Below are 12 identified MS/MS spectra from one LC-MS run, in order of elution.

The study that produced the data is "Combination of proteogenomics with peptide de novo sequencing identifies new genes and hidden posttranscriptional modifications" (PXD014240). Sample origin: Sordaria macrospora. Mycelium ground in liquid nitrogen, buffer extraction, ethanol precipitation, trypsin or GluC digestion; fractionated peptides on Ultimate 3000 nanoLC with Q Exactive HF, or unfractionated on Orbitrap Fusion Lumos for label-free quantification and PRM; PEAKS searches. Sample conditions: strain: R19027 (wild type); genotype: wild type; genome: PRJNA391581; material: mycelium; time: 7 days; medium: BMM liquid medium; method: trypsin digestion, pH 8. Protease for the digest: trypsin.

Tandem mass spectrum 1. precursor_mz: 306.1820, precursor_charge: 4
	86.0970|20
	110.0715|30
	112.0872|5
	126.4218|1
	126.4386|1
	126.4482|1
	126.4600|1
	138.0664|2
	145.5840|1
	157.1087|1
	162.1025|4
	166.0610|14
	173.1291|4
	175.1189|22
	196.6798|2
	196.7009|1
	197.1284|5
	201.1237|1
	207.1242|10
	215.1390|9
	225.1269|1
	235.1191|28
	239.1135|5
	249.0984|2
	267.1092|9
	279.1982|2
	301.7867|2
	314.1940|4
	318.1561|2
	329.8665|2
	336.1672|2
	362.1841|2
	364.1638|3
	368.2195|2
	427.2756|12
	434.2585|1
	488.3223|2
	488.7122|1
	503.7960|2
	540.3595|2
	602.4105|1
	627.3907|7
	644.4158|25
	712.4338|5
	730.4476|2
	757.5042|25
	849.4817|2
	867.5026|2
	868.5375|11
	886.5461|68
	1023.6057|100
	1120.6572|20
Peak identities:
- 175.1189: y1 +R
- 279.1982: y4++ +LIR
- 644.4158: y5 +S
- 757.5042: y6 +I
- 886.5461: y7 +E
- 1023.6057: y8 +H
- 1120.6572: y9 +P
- 336.1672: b3 +TPH
- 157.1087: y1-H2O
- 314.1940: y2-NH3
- 427.2756: y3-NH3
- 540.3595: y4-NH3
- 627.3907: y5-NH3
- 868.5375: y7-H2O
- 503.7960: y8-NH3++
- 318.1561: b3-H2O
- 173.1291: int IS-CO
- 201.1237: int IS
- 207.1242: int PH-CO
- 235.1191: int PH
- 239.1135: int HE-CO
- 249.0984: int HE-H2O
- 267.1092: int HE
- 364.1638: int PHE
- 86.0970: imm(L/I)
- 110.0715: imm(H)
- 112.0872: imm(R-NH3)
Assignment: TPHEISLIRR, firm, 99%
Protein: Xaa-Pro aminopeptidase (SMACR_02260, A0A8S8ZKV1) | Taxon: Sordaria macrospora | Residues whose order the peaks leave open: L7-R9

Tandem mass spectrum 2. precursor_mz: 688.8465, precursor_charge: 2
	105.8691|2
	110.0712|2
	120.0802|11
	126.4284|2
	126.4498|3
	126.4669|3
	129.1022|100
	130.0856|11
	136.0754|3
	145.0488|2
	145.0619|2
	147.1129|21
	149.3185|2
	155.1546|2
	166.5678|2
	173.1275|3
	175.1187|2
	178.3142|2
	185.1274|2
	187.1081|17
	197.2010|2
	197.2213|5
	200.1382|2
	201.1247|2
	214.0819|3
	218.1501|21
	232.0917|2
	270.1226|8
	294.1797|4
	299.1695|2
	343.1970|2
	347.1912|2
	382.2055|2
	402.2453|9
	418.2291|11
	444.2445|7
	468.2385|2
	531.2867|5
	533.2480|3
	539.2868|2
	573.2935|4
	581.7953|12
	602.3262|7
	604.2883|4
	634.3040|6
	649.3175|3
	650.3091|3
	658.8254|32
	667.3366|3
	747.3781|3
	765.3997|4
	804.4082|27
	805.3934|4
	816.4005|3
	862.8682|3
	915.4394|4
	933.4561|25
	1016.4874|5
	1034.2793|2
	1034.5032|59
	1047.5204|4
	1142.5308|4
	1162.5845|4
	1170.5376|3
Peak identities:
- 147.1129: y1 +K
- 218.1501: y2 +A
- 347.1912: y3 +E
- 418.2291: y4 +A
- 533.2480: y5 +D
- 634.3040: y6 +T
- 747.3781: y7 +L
- 804.4082: y8 +G
- 933.4561: y9 +E
- 1034.5032: y10 +T
- 1162.5845: y11 +K
- 581.7953: y11++
- 343.1970: b3 +DVK
- 444.2445: b4 +T
- 573.2935: b5 +E
- 129.1022: y1-H2O
- 130.0856: y1-NH3
- 200.1382: y2-H2O
- 201.1247: y2-NH3
- 915.4394: y9-H2O
- 1016.4874: y10-H2O
- 1142.5308: b11-NH3
- 187.1081: a2
Assignment: DVKTEGLTDAEAK, firm, 99%
Protein: Methylthioribose-1-phosphate isomerase (MRI1, A0A8S9A081) | Taxon: Sordaria macrospora | Residues whose order the peaks leave open: D1-V2
Likely interfering peptide: SGSISGGQNTGDDNGNAEGGLR (3+, m/z 688.31): b2 145.0619, y1 175.1187, b3 232.0917, y4 402.2453, y5 531.2867, y6 602.3262

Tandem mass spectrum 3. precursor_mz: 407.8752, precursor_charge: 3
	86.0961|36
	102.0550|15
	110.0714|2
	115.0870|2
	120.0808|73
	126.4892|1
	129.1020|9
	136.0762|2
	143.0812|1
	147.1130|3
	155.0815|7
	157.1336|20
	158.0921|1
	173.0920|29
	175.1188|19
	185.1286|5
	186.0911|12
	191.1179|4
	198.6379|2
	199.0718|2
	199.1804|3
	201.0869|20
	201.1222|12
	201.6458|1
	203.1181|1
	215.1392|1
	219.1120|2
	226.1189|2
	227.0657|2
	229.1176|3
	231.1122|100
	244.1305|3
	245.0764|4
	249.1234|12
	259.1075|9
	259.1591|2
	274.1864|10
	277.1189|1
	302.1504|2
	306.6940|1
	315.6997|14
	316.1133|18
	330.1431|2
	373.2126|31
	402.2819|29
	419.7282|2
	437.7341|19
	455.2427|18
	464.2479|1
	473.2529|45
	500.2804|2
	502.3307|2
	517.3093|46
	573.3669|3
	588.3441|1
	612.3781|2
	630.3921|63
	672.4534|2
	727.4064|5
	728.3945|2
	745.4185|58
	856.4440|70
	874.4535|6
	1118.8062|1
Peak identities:
- 175.1188: y1 +R
- 274.1864: y2 +V
- 402.2819: y3 +K
- 201.6458: y3++
- 517.3093: y4 +D
- 259.1591: y4++
- 630.3921: y5 +L
- 315.6997: y5++
- 745.4185: y6 +D
- 373.2126: y6++
- 874.4535: y7 +E
- 437.7341: y7++
- 473.2529: y8++ +A
- 277.1189: b2 +EF
- 158.0921: y1-NH3
- 500.2804: y4-NH3
- 612.3781: y5-H2O
- 306.6940: y5-H2O++
- 727.4064: y6-H2O
- 728.3945: y6-NH3
- 856.4440: y7-H2O
- 464.2479: y8-H2O++
- 259.1075: b2-H2O
- 330.1431: b3-H2O
- 102.0550: a1
- 249.1234: a2
- 173.0920: int AE-CO
- 191.1179: int FA-CO
- 201.0869: int AE
- 201.1222: int DL-CO
- 219.1120: int FA
- 227.0657: int ED-H2O
- 229.1176: int DL
- 244.1305: int DK
- 245.0764: int ED
- 316.1133: int AED
- 86.0961: imm(L/I)
- 120.0808: imm(F)
Assignment: EFAEDLDKVR, firm, 99%
Protein: Ribosome assembly protein 3 (SMACR_03514, A0A8S8ZGJ7) | Taxon: Sordaria macrospora | Residues whose order the peaks leave open: E1-F2

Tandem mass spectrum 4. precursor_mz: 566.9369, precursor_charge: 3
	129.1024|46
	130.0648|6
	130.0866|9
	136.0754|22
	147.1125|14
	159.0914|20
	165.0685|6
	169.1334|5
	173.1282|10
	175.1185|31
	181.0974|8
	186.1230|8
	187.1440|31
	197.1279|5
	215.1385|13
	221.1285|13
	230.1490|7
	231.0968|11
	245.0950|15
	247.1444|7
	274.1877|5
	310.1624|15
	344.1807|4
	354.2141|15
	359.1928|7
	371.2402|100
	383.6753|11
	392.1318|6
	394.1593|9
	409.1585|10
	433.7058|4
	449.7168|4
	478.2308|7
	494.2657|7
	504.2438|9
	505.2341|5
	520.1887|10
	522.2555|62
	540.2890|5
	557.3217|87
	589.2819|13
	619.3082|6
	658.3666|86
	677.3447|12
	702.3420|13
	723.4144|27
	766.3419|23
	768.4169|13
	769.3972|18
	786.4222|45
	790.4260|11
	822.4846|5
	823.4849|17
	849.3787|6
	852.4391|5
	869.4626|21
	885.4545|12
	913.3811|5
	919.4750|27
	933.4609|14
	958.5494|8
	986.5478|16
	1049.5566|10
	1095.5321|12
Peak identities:
- 175.1185: y1 +R
- 274.1877: y2 +V
- 371.2402: y3 +P
- 186.1230: y3++
- 557.3217: y4 +W
- 658.3666: y5 +T
- 786.4222: y6 +Q
- 933.4609: y7 +M(ox)
- 589.2819: y9++ +PM(ox)
- 230.1490: b2 +KT
- 359.1928: b3 +E
- 522.2555: b4 +Y
- 619.3082: b5 +P
- 310.1624: b5++
- 766.3419: b6 +M(ox)
- 383.6753: b6++
- 913.3811: b7 +M(ox)
- 354.2141: y3-NH3
- 540.2890: y4-NH3
- 768.4169: y6-H2O
- 769.3972: y6-NH3
- 869.4626: y7-CH4SO
- 504.2438: b4-H2O
- 505.2341: b4-NH3
- 702.3420: b6-CH4SO
- 849.3787: b7-CH4SO
- 169.1334: int PV-CO
- 197.1279: int PV
- 231.0968: int TE
- 245.0950: int PM(ox)
- 392.1318: int PM(ox)M(ox)
- 394.1593: int TEY
- 520.1887: int PM(ox)M(ox)Q
- 136.0754: imm(Y)
- 159.0914: imm(W)
Assignment: KTEYPM(ox)M(ox)QTWPVR, firm, 99%
Protein: V-type proton ATPase catalytic subunit A (SMACR_07533, A0A8S8ZUJ3) | Taxon: Sordaria macrospora | Residues whose order the peaks leave open: K1-T2
Likely interfering peptide: TLELDATTAAK (2+, m/z 567.31): y1 147.1125, b2 215.1385, b3 344.1807, y7 677.3447, y8 790.4260, y9 919.4750

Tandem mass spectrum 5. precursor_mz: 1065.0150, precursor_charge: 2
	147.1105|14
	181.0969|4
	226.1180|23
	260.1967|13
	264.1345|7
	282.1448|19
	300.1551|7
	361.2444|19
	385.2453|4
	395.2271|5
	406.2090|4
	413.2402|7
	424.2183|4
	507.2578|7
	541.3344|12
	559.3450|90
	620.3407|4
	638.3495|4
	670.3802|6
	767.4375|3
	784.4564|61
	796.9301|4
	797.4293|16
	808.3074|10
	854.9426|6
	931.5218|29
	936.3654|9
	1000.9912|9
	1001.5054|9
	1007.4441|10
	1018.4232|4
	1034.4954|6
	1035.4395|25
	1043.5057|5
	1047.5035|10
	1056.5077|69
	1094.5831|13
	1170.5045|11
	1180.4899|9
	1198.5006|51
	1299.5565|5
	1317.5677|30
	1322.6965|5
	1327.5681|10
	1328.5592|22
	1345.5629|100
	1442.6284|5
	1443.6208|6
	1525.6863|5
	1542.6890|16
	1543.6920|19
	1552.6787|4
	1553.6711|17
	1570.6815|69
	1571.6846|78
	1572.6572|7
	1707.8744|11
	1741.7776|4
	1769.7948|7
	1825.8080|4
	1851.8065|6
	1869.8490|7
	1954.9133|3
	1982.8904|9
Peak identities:
- 147.1105: y1 +K
- 260.1967: y2 +L
- 361.2444: y3 +T
- 559.3450: y5 +PT
- 784.4564: y7 +PQ
- 931.5218: y8 +F
- 1094.5831: y9 +Y
- 796.9301: y13++
- 1707.8744: y14 +D
- 808.3074: b6
- 936.3654: b7 +Q
- 1035.4395: b8 +V
- 1198.5006: b9 +Y
- 1345.5629: b10 +F
- 1442.6284: b11 +P
- 1570.6815: b12 +Q
- 1869.8490: b15 +PTT
- 1982.8904: b16 +L
- 541.3344: y5-H2O
- 670.3802: y6-NH3
- 767.4375: y7-NH3
- 1018.4232: b8-NH3
- 1180.4899: b9-H2O
- 1327.5681: b10-H2O
- 1328.5592: b10-NH3
- 1552.6787: b12-H2O
- 1553.6711: b12-NH3
- 1851.8065: b15-H2O
- 1007.4441: a8
- 1170.5045: a9
- 1317.5677: a10
- 1542.6890: a12
- 1954.9133: a16
- 1056.5077: precursor-NH3++
- 226.1180: int PQ
- 282.1448: int PTT-H2O
- 300.1551: int PTT
- 413.2402: int PTTL
- 424.2183: int PQPT
- 507.2578: int VYFP
- 638.3495: int PQPTTL
- 1443.6208: b11 M+1
- 1543.6920: a12 M+1
- 1571.6846: b12 M+1
Assignment: EYEDRDQVYFPQPTTLK, firm, 99%
Protein: Rhamnogalacturonase A/B/Epimerase-like pectate lyase domain-containing protein (SMACR_09111, A0A8S8ZIC8) | Taxon: Sordaria macrospora | Residues whose order the peaks leave open: E1-E3, R5-D6, P13-T14

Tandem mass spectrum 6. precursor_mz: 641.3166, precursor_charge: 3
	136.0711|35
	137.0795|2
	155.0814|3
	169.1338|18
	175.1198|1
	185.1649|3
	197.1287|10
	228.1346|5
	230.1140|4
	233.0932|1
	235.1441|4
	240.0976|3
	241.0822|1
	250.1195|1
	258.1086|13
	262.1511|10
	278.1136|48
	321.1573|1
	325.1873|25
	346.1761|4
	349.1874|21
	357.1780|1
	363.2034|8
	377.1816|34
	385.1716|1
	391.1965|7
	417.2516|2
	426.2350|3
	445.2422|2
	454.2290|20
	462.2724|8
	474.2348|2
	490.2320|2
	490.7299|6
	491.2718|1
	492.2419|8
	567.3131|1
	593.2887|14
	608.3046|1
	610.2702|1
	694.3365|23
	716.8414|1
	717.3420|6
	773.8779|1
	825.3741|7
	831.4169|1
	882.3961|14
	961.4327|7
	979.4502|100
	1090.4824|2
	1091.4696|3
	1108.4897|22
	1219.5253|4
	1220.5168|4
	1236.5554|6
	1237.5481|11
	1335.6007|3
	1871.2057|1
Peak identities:
- 175.1198: y1 +R
- 262.1511: y2 +S
- 391.1965: y3 +E
- 492.2419: y4 +T
- 593.2887: y5 +T
- 694.3365: y6 +T
- 825.3741: y7 +M
- 882.3961: y8 +G
- 979.4502: y9 +P
- 490.2320: y9++
- 1108.4897: y10 +E
- 1236.5554: y11 +Q
- 716.8414: y13++ +PV
- 278.1136: b3 +GGY
- 377.1816: b4 +V
- 474.2348: y4-H2O
- 961.4327: y9-H2O
- 1090.4824: y10-H2O
- 1091.4696: y10-NH3
- 1219.5253: y11-NH3
- 610.2702: y11-NH3++
- 250.1195: a3
- 349.1874: a4
- 155.0814: int PG
- 169.1338: int PV-CO
- 197.1287: int PV
- 228.1346: int VQ
- 230.1140: int QE-CO
- 233.0932: int MT
- 240.0976: int QE-H2O
- 258.1086: int QE
- 325.1873: int PVQ
- 357.1780: int VQE
- 454.2290: int PVQE
- 608.3046: int PVQEPG
Assignment: GGYVIPVQEPGMTTTESR, firm, 99%
Protein: alpha-glucosidase (SMACR_05780, A0A8S8ZEP9) | Taxon: Sordaria macrospora | Residues whose order the peaks leave open: G1-Y3, P6-V7

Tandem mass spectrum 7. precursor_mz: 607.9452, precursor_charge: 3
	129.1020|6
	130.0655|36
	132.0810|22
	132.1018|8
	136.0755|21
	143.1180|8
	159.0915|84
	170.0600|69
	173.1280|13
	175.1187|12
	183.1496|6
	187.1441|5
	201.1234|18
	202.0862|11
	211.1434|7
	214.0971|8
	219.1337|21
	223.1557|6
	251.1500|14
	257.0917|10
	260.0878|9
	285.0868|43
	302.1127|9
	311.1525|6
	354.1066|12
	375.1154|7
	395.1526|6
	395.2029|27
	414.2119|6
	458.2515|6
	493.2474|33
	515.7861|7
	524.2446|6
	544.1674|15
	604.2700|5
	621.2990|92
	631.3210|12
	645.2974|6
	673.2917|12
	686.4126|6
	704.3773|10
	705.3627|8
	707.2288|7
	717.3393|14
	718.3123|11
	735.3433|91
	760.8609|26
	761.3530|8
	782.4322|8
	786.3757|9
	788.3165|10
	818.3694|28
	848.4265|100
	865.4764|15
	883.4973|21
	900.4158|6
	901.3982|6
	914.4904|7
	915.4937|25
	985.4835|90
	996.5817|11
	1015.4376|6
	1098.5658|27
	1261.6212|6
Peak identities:
- 175.1187: y1 +R
- 395.2029: y3 +GY
- 524.2446: y4 +E
- 621.2990: y5 +P
- 311.1525: y5++
- 735.3433: y6 +N
- 848.4265: y7 +L
- 985.4835: y8 +H
- 493.2474: y8++
- 1098.5658: y9 +L
- 1261.6212: y10 +Y
- 631.3210: y10++
- 717.3393: y12++ +GD
- 760.8609: y13++ +S
- 818.3694: y14++ +D
- 302.1127: b2 +WD
- 604.2700: y5-NH3
- 718.3123: y6-NH3
- 223.1557: int LH-CO
- 251.1500: int LH
- 260.0878: int DSG
- 375.1154: int DSGD
- 414.2119: int YLH
- 136.0755: imm(Y)
- 159.0915: imm(W)
Assignment: WDSGDYLHLNPEGYR, firm, 99%
Protein: SGNH hydrolase-type esterase domain-containing protein (SMACR_04599, A0A8S9A4D2) | Taxon: Sordaria macrospora | Residues whose order the peaks leave open: G4-D5, G13-Y14

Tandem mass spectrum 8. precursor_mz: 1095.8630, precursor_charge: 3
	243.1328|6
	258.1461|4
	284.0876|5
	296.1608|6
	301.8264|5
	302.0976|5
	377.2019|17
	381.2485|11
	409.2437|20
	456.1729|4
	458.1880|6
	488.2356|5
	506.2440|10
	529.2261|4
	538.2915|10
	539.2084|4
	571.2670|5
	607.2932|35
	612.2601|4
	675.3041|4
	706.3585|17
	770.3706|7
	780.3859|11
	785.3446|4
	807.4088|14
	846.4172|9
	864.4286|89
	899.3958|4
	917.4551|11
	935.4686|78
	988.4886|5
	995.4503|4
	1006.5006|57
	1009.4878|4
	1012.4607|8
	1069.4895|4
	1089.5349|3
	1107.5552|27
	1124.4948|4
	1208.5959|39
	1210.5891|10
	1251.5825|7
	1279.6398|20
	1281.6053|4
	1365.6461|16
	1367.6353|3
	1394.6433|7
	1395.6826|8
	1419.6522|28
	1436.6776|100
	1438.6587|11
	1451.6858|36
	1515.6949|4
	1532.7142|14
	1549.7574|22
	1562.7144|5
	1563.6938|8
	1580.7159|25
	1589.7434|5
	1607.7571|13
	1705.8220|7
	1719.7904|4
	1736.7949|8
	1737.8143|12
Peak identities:
- 377.2019: y3 +TEK
- 506.2440: y4 +E
- 607.2932: y5 +T
- 706.3585: y6 +V
- 807.4088: y7 +T
- 864.4286: y8 +G
- 935.4686: y9 +A
- 1006.5006: y10 +A
- 1107.5552: y11 +T
- 1208.5959: y12 +T
- 1279.6398: y13 +A
- 1394.6433: y14 +D
- 1451.6858: y15 +G
- 1580.7159: y16 +E
- 1736.7949: y18 +GV
- 296.1608: b3 +(pyro)-QAL
- 409.2437: b4 +L
- 538.2915: b5 +E
- 780.3859: b7 +NQ
- 1251.5825: b11
- 1365.6461: b12 +N
- 1436.6776: b13 +A
- 1549.7574: b14 +I
- 1705.8220: b16 +GV
- 258.1461: y2-H2O
- 488.2356: y4-H2O
- 846.4172: y8-H2O
- 917.4551: y9-H2O
- 988.4886: y10-H2O
- 1089.5349: y11-H2O
- 1562.7144: y16-H2O
- 1563.6938: y16-NH3
- 1719.7904: y18-NH3
- 1009.4878: y21-NH3++
- 1419.6522: b13-NH3
- 1532.7142: b14-NH3
- 1589.7434: b15-NH3
- 995.4503: b19-NH3++
- 1281.6053: b26-H2O++
- 381.2485: a4
- 243.1328: int LE
- 284.0876: int EGD-H2O
- 302.0976: int EGD
Assignment: (pyro)-QALLENQNNKDNAIGVEGDATTAAGTVTETEK, firm, 99%
Protein: PPM-type phosphatase domain-containing protein (SMACR_12795, A0A8S8ZX56) | Taxon: Sordaria macrospora | Residues whose order the peaks leave open: Q1-L3, N6-Q7, N8-D11, G15-V16, T30-K32

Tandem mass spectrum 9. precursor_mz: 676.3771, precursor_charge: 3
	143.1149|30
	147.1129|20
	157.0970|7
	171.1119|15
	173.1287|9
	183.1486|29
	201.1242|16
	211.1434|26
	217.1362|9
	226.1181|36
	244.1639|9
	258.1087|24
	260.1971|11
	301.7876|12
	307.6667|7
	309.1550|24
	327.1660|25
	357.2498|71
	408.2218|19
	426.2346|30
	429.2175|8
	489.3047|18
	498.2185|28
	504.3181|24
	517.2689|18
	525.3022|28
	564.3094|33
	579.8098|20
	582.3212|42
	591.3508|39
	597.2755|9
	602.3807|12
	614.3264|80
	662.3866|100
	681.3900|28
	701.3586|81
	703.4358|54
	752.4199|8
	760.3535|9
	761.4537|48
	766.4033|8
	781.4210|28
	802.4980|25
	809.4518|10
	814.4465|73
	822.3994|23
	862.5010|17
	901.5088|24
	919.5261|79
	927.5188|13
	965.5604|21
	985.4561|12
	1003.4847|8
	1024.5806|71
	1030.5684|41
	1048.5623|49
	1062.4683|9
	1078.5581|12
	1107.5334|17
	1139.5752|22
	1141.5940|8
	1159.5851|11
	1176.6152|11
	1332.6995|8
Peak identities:
- 147.1129: y1 +K
- 260.1971: y2 +L
- 357.2498: y3 +P
- 504.3181: y4 +F
- 591.3508: y5 +S
- 662.3866: y6 +A
- 761.4537: y7 +V
- 862.5010: y8 +T
- 919.5261: y9 +G
- 1048.5623: y10 +E
- 1176.6152: y11 +Q
- 1332.6995: y13 +GV
- 171.1119: b2 +AV
- 752.4199: b8
- 901.5088: y9-H2O
- 1030.5684: y10-H2O
- 1159.5851: y11-NH3
- 579.8098: y11-H2O++
- 309.1550: int PQT-H2O
- 327.1660: int PQT
- 426.2346: int VPQT
- 525.3022: int PQTVV
- 582.3212: int PQTVVG
Assignment: AVPQTVVGVQEGTVASFPLK, firm, 99%
Protein: Ubiquinone biosynthesis monooxygenase COQ6, mitochondrial (COQ6, A0A8S8ZGC9) | Taxon: Sordaria macrospora | Residues whose order the peaks leave open: A1-V2, P3-V7
Likely interfering peptide: IDPMLSTSSAPILSPSTGPR (3+, m/z 676.35): y5 517.2689, y6 614.3264, y7 701.3586, y9 927.5188, y10 1024.5806

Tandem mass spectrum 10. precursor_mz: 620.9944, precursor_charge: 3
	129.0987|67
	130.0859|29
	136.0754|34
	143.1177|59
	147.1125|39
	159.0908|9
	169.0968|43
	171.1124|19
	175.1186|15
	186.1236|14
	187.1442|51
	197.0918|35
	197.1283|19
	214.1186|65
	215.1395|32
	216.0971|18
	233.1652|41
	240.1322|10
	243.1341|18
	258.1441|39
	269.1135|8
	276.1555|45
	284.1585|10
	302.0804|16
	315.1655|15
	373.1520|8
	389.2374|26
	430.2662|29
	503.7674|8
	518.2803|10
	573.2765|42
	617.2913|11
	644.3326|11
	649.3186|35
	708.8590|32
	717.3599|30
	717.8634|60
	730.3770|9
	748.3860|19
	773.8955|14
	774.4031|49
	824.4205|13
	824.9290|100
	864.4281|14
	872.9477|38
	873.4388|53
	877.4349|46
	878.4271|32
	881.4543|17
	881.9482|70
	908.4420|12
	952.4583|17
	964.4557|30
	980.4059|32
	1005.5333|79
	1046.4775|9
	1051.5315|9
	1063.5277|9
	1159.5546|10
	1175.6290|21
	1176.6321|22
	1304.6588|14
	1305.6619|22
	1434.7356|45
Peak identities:
- 147.1125: y1 +K
- 276.1555: y2 +E
- 389.2374: y3 +I
- 518.2803: y4 +E
- 649.3186: y5 +M
- 748.3860: y6 +V
- 877.4349: y7 +E
- 1005.5333: y8 +K
- 1175.6290: y10 +GI
- 1304.6588: y11 +E
- 717.3599: y12++ +E
- 773.8955: y13++ +I
- 824.4205: y14++ +T
- 881.4543: y15++ +N
- 214.1186: b2 +VN
- 315.1655: b3 +T
- 130.0859: y1-NH3
- 258.1441: y2-H2O
- 730.3770: y6-H2O
- 644.3326: y11-NH3++
- 708.8590: y12-NH3++
- 872.9477: y15-NH3++
- 197.0918: b2-NH3
- 186.1236: a2
- 1176.6321: y10 M+1
- 1305.6619: y11 M+1
Assignment: VNTIEEGIKEVMEIEK, firm, 99%
Protein: Dihydrodipicolinate synthase (SMACR_06596, A0A8S8ZZ58) | Taxon: Sordaria macrospora | Residues whose order the peaks leave open: G7-I8

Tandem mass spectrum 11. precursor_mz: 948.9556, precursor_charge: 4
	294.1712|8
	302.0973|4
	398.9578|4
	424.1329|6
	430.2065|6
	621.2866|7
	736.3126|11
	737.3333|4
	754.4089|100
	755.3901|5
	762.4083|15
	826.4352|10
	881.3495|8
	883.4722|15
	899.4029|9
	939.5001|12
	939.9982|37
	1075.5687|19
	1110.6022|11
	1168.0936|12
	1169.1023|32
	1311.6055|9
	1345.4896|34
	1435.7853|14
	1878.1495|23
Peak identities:
- 754.4089: y6
- 1110.6022: y9 +KLD
- 1435.7853: y12 +PLD
- 826.4352: y14++ +ES
- 939.5001: y16++ +LL
- 1168.0936: y21++
- 621.2866: b6
- 736.3126: b7 +D
- 1345.4896: b12
- 881.3495: b8-H2O
- 302.0973: int GED
Assignment: FSGTDLDYSDDELGEDGVLLESPLDKLDPYSIFK, good, 90%
Protein: Importin N-terminal domain-containing protein (SMACR_05388, A0A8S8ZIZ8) | Taxon: Sordaria macrospora | Residues whose order the peaks leave open: F1-L6, Y8-E12, G14-V18, E21-S22, P23-D25, K26-D28, P29-K34

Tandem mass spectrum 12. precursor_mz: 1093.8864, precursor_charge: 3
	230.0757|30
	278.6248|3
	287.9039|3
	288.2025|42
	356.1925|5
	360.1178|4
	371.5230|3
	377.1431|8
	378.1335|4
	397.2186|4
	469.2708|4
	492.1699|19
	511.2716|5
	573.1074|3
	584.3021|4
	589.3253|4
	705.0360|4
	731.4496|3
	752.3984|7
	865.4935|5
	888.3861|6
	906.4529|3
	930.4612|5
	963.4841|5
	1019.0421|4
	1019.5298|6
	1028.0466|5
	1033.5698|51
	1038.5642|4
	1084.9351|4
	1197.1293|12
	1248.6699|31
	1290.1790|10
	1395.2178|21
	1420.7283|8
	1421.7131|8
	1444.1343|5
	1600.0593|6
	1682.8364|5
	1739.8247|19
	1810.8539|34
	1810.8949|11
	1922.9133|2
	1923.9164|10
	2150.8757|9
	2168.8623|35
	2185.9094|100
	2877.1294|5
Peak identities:
- 288.2025: y2 +LR
- 589.3253: y5 +SVD
- 1033.5698: y9
- 1248.6699: y11 +SK
- 1420.7283: y13 +GD
- 1682.8364: y15 +FD
- 1810.8949: y17 +AG
- 1019.0421: y19++ +LI
- 230.0757: b2 +ND
- 377.1431: b3 +F
- 492.1699: b4 +D
- 888.3861: b7 +PLW
- 360.1178: b3-NH3
- 356.1925: int NQL
- 397.2186: int PLW
Assignment: NDFDPLWNQLLIAGFDGDSKPYLASVDLR, good, 90%
Protein: Proteasome subunit beta (SMACR_00313, A0A8S9A878) | Taxon: Sordaria macrospora | Residues whose order the peaks leave open: N1-D2, P5-W7, N8-L10, A13-G14, F15-D16, G17-D18, S19-K20, P21-A24, S25-D27, L28-R29